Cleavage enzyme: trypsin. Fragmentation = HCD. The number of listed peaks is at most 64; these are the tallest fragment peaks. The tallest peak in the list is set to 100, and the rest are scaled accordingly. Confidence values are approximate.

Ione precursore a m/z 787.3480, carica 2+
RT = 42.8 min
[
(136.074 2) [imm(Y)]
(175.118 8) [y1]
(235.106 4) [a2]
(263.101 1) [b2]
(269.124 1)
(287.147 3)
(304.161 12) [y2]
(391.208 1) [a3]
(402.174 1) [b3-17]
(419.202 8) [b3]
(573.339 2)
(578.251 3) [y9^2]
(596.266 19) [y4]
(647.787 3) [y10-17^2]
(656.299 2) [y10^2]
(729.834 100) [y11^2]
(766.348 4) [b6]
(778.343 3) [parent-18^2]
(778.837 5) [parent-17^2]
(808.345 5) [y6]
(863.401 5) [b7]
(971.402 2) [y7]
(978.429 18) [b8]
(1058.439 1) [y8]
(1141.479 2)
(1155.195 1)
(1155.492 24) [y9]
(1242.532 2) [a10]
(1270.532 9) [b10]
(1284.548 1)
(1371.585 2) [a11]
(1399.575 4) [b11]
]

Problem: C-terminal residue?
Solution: It is arginine (R).

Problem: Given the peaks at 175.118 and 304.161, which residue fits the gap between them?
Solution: For a gap of 129.043, the match is glutamate (E), with residue mass 129.043.

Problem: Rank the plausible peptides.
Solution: DFRPSYPDYEER
Confidence: high
Alternatives: nothing close

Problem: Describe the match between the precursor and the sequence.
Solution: The theoretical m/z is 787.3495, which gives an error of -1.9 ppm.